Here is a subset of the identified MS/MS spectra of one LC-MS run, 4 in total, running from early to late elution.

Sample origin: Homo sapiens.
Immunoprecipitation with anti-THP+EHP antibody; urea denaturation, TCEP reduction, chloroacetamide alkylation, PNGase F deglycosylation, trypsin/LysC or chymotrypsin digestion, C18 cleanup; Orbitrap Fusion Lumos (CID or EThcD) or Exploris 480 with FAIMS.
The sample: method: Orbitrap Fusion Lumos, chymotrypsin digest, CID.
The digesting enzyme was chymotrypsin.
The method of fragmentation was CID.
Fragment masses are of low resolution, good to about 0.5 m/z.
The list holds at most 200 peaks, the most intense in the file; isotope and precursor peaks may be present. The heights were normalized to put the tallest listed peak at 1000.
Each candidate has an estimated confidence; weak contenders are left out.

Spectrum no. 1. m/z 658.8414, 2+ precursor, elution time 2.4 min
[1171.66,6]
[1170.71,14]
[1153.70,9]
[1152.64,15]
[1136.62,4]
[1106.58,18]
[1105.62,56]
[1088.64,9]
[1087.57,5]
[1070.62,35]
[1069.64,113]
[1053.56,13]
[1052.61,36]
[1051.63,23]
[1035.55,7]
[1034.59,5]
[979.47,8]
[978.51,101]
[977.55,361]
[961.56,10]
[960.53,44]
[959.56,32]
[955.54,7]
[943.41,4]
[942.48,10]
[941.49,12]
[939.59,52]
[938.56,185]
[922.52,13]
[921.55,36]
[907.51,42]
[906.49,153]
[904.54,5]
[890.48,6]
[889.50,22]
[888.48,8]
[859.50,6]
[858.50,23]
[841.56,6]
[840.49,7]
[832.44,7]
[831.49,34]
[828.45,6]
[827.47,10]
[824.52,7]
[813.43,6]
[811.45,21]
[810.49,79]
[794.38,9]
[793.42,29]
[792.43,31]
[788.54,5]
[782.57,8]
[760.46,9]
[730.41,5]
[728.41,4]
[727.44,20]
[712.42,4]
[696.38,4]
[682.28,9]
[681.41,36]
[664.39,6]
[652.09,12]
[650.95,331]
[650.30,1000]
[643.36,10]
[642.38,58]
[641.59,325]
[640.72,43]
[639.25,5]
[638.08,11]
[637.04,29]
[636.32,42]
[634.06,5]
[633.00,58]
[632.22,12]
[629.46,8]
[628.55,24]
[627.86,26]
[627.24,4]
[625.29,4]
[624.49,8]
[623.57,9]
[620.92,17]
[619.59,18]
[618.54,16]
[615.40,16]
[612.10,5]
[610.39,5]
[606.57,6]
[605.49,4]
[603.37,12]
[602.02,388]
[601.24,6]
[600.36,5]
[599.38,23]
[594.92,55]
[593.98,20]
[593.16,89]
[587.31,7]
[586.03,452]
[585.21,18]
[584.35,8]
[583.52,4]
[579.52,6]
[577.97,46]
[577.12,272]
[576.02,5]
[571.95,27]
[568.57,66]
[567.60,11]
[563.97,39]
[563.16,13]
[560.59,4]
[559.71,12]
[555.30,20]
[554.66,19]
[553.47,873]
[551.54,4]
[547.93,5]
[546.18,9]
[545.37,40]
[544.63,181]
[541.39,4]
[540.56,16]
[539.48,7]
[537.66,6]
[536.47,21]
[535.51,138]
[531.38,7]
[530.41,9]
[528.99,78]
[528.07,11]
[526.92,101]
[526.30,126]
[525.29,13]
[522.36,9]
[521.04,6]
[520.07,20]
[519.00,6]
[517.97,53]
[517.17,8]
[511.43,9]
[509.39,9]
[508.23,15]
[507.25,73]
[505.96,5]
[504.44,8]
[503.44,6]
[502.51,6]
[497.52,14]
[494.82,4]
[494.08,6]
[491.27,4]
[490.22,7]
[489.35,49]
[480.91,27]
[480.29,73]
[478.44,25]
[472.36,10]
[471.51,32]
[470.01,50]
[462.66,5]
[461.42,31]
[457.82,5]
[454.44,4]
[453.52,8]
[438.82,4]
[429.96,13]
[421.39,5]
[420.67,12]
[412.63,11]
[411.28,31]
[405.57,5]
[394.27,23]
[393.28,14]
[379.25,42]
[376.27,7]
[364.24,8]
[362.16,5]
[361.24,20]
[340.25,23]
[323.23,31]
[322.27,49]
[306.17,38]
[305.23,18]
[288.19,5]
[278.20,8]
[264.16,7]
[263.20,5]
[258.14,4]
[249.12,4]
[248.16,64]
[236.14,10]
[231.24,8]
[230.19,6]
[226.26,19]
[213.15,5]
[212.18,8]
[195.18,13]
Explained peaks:
y2: 248.16
y3: 379.25
y4: 507.25
y5: 636.32
y7: 906.49
y8: 977.55
y9: 1105.62
y9^2: 553.47
y10^2: 602.02
b3: 340.25
b4: 411.28
b6: 681.41
b7: 810.49
b8: 938.56
b9: 1069.64
b9^2: 535.51
b10^2: 586.03
y3-H2O: 361.24
y7-NH3: 889.50
y8-H2O: 959.56
y8-NH3: 960.53
b3-H2O: 322.27
b4-NH3: 394.27
b8-NH3: 921.55
b9-H2O: 1051.63
b9-NH3: 1052.61
b9-H2O^2: 526.30
p-H2O^2: 650.30
y3-H2O iso1: 362.16
y4 iso1: 508.23
b6 iso1: 682.28
b7 iso1: 811.45
y7-NH3 iso1: 890.48
y7 iso1: 907.51
b8-NH3 iso1: 922.52
b8 iso1: 939.59
y8-NH3 iso1: 961.56
y8 iso1: 978.51
b9-NH3 iso1: 1053.56
b9 iso1: 1070.62
y9 iso1: 1106.58
Putative peptide: NPKANREKMTQ (99%)

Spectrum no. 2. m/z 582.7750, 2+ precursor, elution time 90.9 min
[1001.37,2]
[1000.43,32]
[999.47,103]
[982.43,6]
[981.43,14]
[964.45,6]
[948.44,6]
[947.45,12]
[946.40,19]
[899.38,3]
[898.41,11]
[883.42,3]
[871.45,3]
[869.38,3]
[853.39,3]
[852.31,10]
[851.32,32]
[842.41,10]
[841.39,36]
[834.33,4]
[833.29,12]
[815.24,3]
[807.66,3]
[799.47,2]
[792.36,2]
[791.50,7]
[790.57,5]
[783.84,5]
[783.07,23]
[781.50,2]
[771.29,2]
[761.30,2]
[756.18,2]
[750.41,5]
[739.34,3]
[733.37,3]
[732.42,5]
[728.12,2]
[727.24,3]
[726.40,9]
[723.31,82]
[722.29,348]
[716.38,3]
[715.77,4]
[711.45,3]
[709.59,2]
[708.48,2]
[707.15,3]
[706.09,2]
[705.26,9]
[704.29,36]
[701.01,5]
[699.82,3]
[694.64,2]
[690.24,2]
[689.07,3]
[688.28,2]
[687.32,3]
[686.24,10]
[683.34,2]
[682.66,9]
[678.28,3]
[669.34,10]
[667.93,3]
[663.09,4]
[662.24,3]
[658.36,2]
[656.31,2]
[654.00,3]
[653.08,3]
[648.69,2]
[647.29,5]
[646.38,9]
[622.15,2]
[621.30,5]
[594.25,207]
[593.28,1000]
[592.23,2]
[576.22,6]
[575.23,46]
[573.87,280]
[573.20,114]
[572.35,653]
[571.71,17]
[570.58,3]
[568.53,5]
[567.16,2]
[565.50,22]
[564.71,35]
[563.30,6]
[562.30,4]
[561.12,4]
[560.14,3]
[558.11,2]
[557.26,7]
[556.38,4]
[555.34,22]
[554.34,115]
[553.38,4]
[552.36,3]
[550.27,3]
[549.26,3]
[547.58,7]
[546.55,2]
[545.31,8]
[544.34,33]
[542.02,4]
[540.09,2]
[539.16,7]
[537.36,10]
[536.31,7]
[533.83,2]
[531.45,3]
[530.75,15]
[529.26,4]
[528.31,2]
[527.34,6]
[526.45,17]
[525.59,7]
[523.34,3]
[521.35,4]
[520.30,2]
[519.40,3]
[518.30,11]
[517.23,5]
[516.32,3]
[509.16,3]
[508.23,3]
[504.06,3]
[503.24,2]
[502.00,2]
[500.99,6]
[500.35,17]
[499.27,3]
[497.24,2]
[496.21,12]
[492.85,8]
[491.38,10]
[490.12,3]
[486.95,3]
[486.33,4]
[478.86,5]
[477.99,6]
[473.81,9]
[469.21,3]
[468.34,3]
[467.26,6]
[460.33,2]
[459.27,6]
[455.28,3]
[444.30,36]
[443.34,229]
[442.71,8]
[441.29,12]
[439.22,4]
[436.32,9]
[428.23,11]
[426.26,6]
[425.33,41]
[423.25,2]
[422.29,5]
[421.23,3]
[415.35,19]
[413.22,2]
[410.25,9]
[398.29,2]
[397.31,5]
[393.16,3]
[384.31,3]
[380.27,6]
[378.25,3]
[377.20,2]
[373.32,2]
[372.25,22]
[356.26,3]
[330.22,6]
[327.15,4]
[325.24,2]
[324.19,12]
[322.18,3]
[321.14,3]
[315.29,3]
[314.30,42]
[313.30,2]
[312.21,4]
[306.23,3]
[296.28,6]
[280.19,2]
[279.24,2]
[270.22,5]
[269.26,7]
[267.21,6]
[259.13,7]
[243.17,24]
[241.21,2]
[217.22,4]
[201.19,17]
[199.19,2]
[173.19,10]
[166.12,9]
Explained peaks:
y6: 593.28
y7: 722.29
y8: 851.32
b3: 314.30
b4: 443.34
b5: 572.35
b8: 841.39
b10: 999.47
y6-H2O: 575.23
y7-H2O: 704.29
b4-H2O: 425.33
b5-H2O: 554.34
a5: 544.34
p-H2O^2: 573.87
b4-H2O iso1: 426.26
b4 iso1: 444.30
b5-H2O iso1: 555.34
b5 iso1: 573.20
y6-H2O iso1: 576.22
y6 iso1: 594.25
y7-H2O iso1: 705.26
y7 iso1: 723.31
b8 iso1: 842.41
y8 iso1: 852.31
b10 iso1: 1000.43
Putative peptide: SLLEEPGN[+0.9840]GTF (95%)

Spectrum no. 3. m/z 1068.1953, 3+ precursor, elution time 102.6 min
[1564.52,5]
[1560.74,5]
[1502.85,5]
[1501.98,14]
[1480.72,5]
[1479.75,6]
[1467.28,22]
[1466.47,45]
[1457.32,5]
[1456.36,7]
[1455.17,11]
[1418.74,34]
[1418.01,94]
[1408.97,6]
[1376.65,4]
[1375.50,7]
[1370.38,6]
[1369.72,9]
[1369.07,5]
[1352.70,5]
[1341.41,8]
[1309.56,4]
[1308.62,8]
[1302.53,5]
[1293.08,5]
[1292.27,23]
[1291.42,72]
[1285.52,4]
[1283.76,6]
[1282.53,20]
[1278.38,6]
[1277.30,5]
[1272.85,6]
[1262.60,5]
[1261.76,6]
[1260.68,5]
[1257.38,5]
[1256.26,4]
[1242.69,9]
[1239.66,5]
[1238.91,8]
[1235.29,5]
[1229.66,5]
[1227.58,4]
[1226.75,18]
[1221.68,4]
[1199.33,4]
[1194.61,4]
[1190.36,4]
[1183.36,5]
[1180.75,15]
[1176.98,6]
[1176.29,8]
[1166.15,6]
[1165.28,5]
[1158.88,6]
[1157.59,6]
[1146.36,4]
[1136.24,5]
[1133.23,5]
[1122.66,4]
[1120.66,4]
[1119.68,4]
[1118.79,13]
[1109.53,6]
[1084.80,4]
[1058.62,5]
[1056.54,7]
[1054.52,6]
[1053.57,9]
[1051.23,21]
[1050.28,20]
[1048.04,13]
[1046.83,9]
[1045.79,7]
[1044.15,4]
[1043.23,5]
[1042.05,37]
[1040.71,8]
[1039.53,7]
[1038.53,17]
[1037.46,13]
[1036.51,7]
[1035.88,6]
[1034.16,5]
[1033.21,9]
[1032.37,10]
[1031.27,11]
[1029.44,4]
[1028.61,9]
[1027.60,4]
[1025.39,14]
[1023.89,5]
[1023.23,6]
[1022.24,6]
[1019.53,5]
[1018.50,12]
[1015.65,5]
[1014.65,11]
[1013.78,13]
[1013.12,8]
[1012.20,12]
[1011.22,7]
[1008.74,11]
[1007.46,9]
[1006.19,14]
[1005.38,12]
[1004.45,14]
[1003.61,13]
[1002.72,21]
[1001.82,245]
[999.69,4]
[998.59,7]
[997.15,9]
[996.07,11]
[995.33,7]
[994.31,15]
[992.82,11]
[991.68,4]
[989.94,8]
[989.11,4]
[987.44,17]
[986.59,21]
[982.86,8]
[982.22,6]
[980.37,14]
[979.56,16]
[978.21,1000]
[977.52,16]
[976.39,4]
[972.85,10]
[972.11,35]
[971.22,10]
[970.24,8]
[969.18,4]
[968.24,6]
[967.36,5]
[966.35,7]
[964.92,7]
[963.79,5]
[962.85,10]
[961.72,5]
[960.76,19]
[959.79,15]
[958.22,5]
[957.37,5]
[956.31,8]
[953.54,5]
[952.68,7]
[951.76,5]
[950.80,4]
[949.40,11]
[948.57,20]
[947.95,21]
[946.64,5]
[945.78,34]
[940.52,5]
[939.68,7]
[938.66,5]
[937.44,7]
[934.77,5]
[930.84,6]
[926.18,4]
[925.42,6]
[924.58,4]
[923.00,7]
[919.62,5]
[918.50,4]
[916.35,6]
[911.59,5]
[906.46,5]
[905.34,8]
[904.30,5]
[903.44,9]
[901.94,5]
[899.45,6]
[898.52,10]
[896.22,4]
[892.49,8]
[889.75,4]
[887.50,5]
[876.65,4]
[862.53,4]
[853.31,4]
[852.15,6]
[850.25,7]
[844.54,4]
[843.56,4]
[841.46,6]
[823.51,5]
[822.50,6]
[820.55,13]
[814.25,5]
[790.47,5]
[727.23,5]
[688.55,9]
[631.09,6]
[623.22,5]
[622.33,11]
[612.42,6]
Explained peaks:
y20^2: 947.95
y26^2: 1291.42
y29^2: 1418.01
y29^3: 945.78
y30^2: 1466.47
y30^3: 978.21
y31^3: 1001.82
b29^2: 1418.74
Putative peptide: AEAPPGVETDLIDVGFTDDVKKGGPGRGGSGGF (90%)

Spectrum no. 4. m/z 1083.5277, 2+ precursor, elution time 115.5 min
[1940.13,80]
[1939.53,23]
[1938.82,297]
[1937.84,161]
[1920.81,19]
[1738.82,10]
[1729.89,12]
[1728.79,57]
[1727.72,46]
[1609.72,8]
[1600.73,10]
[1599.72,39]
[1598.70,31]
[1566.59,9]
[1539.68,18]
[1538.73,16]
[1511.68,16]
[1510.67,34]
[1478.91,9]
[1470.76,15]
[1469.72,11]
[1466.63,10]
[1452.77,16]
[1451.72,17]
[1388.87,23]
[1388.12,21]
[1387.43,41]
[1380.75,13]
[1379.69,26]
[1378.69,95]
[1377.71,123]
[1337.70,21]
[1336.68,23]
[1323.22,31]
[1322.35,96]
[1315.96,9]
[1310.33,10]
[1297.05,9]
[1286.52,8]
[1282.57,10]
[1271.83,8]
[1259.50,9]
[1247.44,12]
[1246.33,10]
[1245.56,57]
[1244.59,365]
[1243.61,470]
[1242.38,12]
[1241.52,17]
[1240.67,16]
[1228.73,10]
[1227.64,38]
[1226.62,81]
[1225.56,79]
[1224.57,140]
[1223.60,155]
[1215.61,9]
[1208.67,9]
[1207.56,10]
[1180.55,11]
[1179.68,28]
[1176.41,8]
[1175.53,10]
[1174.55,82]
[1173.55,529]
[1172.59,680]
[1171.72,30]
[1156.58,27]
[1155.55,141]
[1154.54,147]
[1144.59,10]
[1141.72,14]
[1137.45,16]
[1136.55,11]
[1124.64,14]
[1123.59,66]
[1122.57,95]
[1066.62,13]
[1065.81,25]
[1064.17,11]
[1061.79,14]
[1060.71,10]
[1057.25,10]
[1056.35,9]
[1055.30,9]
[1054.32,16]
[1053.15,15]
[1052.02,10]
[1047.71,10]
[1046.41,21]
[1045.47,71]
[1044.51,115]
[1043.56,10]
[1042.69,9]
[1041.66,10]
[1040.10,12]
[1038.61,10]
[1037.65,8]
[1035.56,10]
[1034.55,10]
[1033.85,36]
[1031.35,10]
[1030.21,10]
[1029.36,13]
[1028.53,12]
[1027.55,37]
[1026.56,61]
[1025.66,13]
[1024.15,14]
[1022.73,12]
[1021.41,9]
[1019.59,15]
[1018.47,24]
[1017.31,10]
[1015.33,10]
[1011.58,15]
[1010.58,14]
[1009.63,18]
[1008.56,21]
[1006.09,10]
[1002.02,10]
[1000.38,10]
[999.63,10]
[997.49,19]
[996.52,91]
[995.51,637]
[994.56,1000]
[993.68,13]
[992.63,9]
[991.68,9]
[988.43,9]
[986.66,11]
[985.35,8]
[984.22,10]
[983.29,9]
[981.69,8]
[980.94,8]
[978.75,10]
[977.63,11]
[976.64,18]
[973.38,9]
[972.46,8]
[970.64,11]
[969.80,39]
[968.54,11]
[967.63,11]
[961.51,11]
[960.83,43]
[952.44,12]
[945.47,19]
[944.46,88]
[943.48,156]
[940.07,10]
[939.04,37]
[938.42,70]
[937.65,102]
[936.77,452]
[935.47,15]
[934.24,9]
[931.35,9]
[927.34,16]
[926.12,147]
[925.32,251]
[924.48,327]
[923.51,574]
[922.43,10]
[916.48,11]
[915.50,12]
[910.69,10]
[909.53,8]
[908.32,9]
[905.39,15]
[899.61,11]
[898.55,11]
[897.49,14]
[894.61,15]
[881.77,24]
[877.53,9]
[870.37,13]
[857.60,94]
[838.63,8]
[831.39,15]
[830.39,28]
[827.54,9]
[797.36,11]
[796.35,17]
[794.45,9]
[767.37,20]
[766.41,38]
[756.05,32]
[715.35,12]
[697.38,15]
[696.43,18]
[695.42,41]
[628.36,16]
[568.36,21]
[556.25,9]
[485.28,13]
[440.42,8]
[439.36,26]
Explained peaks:
y4: 439.36
y5: 568.36
y8: 923.51
y9: 994.56
y10: 1122.57
y11: 1223.60
y12: 1336.68
b8: 830.39
b9: 943.48
b10: 1044.51
b11: 1172.59
b12: 1243.61
b15: 1598.70
b16: 1727.72
b18: 1937.84
b10-H2O: 1026.56
b11-H2O: 1154.54
b12-NH3: 1226.62
y4 iso1: 440.42
b8 iso1: 831.39
y8 iso1: 924.48
b9 iso1: 944.46
y9 iso1: 995.51
b10 iso1: 1045.47
y10 iso1: 1123.59
b11 iso1: 1173.55
y11 iso1: 1224.57
b12-NH3 iso1: 1227.64
b12 iso1: 1244.59
y12 iso1: 1337.70
b16 iso1: 1728.79
Putative peptide: EAVEQASN[+0.9840]LTQAPEEEPIPL (90%)